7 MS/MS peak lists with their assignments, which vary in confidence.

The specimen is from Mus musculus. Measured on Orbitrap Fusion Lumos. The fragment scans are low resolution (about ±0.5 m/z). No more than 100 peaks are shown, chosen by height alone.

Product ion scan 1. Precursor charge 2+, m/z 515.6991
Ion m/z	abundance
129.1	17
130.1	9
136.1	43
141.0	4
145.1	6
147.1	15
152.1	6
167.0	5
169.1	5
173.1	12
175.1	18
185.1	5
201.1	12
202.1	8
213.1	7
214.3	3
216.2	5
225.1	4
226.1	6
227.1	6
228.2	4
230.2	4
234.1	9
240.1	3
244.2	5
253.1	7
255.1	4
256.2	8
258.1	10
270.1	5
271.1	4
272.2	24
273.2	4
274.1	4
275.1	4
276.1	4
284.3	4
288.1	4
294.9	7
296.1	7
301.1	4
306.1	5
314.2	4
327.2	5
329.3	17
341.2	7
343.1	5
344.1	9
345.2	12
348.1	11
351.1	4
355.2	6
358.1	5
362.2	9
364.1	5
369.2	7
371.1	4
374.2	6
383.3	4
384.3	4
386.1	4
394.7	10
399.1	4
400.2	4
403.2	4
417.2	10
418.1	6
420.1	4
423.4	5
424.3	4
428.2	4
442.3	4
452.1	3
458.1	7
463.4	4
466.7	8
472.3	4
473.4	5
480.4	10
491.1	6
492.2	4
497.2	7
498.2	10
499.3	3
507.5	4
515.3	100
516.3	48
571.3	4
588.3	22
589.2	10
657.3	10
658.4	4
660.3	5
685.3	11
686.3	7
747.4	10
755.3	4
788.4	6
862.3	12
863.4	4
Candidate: SGMS(+79.97)PEQSK
Chance of being right: 0.99
Calculated mass: 1029.3838 Da
Bonds covered: 7 of 8
Fragment assignments: y1 = 147.1, y2 = 234.1, y3 = 362.2, y4 = 491.1, y5 = 588.3, y6 = 755.3, b2 = 145.1, y1-H2O = 129.1, y6-H3PO4 = 657.3, y6-H3PO4++ = 329.3, y7-H3PO4 = 788.4, b3-H2O = 258.1, b5-H3PO4 = 442.3, b4-H3PO4 or y3-NH3 = 345.2, y5 isotope = 589.2, y6-H3PO4 isotope = 658.4

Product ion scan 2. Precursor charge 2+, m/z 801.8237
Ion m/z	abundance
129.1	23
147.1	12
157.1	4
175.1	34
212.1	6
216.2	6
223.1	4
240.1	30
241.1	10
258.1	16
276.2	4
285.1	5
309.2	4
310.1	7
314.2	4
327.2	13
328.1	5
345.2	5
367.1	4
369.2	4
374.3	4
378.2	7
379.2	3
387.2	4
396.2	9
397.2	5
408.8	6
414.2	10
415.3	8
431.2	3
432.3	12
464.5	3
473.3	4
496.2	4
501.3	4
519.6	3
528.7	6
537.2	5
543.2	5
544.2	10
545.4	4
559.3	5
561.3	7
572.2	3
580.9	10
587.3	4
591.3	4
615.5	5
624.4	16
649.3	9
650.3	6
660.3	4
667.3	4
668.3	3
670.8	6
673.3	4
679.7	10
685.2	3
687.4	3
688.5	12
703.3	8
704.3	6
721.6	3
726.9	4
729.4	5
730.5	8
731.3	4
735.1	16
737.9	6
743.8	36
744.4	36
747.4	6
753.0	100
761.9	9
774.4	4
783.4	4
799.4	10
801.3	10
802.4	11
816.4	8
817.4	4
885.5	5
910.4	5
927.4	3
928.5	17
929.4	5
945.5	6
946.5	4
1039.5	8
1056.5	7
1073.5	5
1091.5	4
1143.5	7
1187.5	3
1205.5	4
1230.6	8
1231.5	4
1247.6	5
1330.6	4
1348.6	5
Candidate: EQSSQES(+79.97)GEETRR
Chance of being right: 0.60
Other candidates: EQSS(+79.97)QESGEETRR - 0.35
Fragment assignments (first sequence): y1 = 175.1, y4 = 561.3, y6 = 747.4, b2 = 258.1, b3 = 345.2, y1-H2O = 157.1, y2-NH3 = 314.2, y4-NH3 = 544.2, y6-H2O = 729.4, y6-NH3 = 730.5, y7-H3PO4 = 816.4, y8-H3PO4 = 945.5, y10-H3PO4++ = 580.9, y11-H3PO4 = 1247.6, y11-H3PO4++ = 624.4, y12-H3PO4++ = 688.5, b2-H2O = 240.1, b3-H2O = 327.2, b12-H3PO4 = 1330.6, b4-H2O or y3-H2O = 414.2, y3 or b4 = 432.3, precursor-H3PO4++ = 753.0, y4-NH3 isotope = 545.4, y6-NH3 isotope = 731.3, y7-H3PO4 isotope = 817.4, y8-H3PO4 isotope = 946.5

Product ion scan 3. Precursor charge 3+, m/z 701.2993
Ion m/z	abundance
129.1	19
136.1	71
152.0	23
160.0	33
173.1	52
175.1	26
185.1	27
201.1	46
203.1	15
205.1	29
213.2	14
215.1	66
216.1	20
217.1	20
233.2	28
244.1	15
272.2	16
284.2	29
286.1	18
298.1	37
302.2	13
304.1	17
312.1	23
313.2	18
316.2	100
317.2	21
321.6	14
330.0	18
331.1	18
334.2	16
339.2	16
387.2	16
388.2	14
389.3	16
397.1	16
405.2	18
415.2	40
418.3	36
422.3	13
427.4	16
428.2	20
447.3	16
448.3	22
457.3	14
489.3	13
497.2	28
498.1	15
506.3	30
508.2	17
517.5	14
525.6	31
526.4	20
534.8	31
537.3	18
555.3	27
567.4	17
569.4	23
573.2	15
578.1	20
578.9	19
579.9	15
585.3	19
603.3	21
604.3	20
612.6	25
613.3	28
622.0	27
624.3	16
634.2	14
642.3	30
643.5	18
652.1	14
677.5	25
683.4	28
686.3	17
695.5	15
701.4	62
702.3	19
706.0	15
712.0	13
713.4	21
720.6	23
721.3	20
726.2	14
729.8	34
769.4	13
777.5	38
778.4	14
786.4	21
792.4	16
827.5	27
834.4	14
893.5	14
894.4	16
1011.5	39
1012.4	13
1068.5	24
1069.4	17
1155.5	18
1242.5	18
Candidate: MTTVLSESSGPSNASHS(+79.97)SSR
Chance of being right: 0.35
Other candidates: MTTVLSESSGPSNASHSSS(+79.97)R - 0.30; MTTVLSESSGPSNAS(+79.97)HSSSR - 0.30; MTTVLSESSGPSNASHSS(+79.97)SR - 0.05
Fragment assignments (first sequence): y1 = 175.1, b2 = 233.2, b3 = 334.2, b10++ = 497.2, y2-H2O = 244.1, y4-H3PO4 = 418.3, y6-H3PO4 = 642.3, y7-H3PO4 = 713.4, y10-H3PO4++ = 506.3, y11-H3PO4 = 1068.5, y11-H3PO4++ = 534.8, y15-H3PO4++ = 729.8, b2-H2O = 215.1, b3-H2O = 316.2, a2 = 205.1, b4-H2O or y13-H3PO4+++ = 415.2, y10++ or y5-H3PO4 = 555.3, precursor-H2O+++ = 695.5, y11-H3PO4 isotope = 1069.4

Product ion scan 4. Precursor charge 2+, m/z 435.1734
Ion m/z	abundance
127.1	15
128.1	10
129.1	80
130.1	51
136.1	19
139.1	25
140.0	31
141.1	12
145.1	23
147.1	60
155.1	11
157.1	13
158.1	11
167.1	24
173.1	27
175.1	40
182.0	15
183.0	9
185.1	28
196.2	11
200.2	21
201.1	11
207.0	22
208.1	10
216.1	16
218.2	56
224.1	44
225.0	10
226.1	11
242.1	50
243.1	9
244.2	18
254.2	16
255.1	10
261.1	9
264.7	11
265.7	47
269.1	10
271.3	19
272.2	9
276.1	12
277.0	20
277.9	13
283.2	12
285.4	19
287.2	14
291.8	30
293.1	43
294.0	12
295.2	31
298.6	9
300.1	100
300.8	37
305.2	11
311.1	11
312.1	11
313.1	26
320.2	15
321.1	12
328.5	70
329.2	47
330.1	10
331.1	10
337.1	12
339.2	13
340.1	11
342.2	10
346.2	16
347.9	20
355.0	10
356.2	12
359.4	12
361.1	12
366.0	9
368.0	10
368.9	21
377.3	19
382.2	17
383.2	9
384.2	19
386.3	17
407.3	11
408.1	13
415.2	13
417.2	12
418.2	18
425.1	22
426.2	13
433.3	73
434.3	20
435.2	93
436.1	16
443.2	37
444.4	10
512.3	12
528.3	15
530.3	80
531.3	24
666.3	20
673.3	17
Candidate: DGS(+79.97)PSQAK
Chance of being right: 0.99
Calculated mass: 868.3328 Da
Bonds covered: 5 of 7
Fragment assignments: y1 = 147.1, y2 = 218.2, y3 = 346.2, y5 = 530.3, y5++ = 265.7, b2 = 173.1, y1-H2O = 129.1, y2-H2O = 200.2, y6-H3PO4++ = 300.1, b2-H2O = 155.1, b3-H3PO4 = 242.1, a2 = 145.1, a3 = 312.1, y5 isotope = 531.3

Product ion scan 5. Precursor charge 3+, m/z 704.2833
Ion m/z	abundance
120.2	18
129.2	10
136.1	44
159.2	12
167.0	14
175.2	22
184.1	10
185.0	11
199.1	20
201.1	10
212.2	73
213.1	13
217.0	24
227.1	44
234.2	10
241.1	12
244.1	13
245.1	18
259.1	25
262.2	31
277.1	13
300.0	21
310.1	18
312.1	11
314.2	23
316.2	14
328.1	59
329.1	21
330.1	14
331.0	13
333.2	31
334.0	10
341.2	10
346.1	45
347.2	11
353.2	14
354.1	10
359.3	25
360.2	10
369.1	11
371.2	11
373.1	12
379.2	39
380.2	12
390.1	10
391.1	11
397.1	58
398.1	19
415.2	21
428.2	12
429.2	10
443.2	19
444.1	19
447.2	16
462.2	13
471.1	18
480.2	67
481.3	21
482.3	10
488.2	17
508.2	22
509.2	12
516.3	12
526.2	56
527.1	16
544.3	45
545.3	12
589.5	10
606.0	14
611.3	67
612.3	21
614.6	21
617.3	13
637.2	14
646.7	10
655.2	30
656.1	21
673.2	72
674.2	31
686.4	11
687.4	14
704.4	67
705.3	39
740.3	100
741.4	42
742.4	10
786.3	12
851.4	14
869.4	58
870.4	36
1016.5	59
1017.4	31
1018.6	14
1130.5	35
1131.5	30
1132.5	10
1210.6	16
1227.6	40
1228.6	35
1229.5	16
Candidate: (+42.01)-SDTS(+79.97)EEIPNFEEMFASR
Chance of being right: 0.90
Other candidates: (+42.01)-S(+79.97)DTSEEIPNFEEMFASR - 0.05
Calculated mass: 2109.8238 Da
Bonds covered: 12 of 16
Fragment assignments (first sequence): y1 = 175.2, y2 = 262.2, y3 = 333.2, y4 = 480.2, y5 = 611.3, y6 = 740.3, y7 = 869.4, y8 = 1016.5, y9 = 1130.5, y10 = 1227.6, y10++ = 614.6, b2 = 245.1, b3 = 346.1, b11++ = 686.4, y3-NH3 = 316.2, y7-H2O = 851.4, y10-NH3 = 1210.6, b2-H2O = 227.1, b3-H2O = 328.1, b4-H3PO4 = 415.2, b5-H3PO4 = 544.3, b6-H3PO4 = 673.2, b7-H3PO4 = 786.3, a2 = 217.0, F immonium = 120.2, y4 isotope = 481.3, b5-H3PO4 isotope = 545.3, y5 isotope = 612.3, b6-H3PO4 isotope = 674.2, y6 isotope = 741.4, y7 isotope = 870.4, y8 isotope = 1017.4, y9 isotope = 1131.5, y10 isotope = 1228.6

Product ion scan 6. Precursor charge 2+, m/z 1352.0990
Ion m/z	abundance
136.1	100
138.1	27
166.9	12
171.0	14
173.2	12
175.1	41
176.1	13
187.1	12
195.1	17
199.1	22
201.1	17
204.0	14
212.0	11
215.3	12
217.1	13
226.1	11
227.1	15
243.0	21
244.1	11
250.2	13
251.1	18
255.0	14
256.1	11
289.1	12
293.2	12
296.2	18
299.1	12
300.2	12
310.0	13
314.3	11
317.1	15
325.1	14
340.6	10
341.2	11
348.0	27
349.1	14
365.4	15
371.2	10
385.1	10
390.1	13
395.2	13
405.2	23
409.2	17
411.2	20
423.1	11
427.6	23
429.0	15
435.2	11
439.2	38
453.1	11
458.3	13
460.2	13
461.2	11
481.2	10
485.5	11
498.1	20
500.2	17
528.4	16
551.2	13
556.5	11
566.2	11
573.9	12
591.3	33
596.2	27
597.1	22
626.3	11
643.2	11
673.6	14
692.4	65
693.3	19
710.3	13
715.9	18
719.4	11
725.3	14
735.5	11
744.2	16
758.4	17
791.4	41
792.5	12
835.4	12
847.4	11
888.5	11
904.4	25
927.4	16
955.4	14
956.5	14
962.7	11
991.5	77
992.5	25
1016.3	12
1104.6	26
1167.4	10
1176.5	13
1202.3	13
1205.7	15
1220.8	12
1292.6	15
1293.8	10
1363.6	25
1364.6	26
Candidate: DNSIS(+79.97)PESDVDTASTISLVTGETER
Chance of being right: 0.40
Other candidates: DNSISPES(+79.97)DVDTASTISLVTGETER - 0.30; DNSISPESDVDT(+79.97)ASTISLVTGETER - 0.25
Fragment assignments (first sequence): y1 = 175.1, y3 = 405.2, y5 = 591.3, y6 = 692.4, y7 = 791.4, y8 = 904.4, y9 = 991.5, y10 = 1104.6, y11 = 1205.7, y12 = 1292.6, y13 = 1363.6, b3 = 317.1, b5 = 597.1, b2-H2O = 212.0, b3-H2O = 299.1, b3-NH3 = 300.2, b6-H3PO4 = 596.2, b7-H3PO4 = 725.3, b9-H3PO4 = 927.4, a3 = 289.1, y6 isotope = 693.3, y7 isotope = 792.5, y9 isotope = 992.5, y13 isotope = 1364.6

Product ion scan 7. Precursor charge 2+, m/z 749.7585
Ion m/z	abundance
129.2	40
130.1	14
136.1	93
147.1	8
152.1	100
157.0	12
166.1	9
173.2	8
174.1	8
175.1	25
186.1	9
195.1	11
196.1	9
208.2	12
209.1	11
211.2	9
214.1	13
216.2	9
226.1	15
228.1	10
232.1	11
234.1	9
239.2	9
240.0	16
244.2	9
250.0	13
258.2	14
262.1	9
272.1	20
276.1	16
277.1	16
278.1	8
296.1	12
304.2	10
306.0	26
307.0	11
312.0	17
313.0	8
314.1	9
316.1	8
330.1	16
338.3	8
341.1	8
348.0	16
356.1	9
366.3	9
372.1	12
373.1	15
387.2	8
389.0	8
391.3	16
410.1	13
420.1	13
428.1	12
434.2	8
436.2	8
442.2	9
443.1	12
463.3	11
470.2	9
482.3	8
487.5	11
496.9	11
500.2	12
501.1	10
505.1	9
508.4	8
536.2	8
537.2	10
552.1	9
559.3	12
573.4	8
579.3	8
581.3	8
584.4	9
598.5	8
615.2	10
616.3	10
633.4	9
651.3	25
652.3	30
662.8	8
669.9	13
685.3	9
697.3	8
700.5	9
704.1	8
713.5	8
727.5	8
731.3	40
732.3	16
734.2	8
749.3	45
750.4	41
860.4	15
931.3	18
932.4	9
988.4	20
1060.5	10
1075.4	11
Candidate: S(+79.97)ASSGAEGDVS(+79.97)SER
Chance of being right: 0.50
Other candidates: S(+79.97)ASSGAEGDVSS(+79.97)ER - 0.20; SAS(+79.97)SGAEGDVS(+79.97)SER - 0.15; SASS(+79.97)GAEGDVS(+79.97)SER - 0.05
Fragment assignments (first sequence): y1 = 175.1, y2 = 304.2, y3 = 391.3, b2 = 239.2, b5 = 470.2, b8 = 727.5, y5-H3PO4 = 559.3, y7-H3PO4 = 731.3, y8-H3PO4 = 860.4, y9-H3PO4 = 931.3, y10-H3PO4 = 988.4, y11-H3PO4 = 1075.4, b3-H3PO4 = 228.1, b5-H3PO4 = 372.1, b6-H3PO4 = 443.1, b7-H2O = 652.3, a2 = 211.2, a5 = 442.2, y7-H3PO4 isotope = 732.3, y9-H3PO4 isotope = 932.4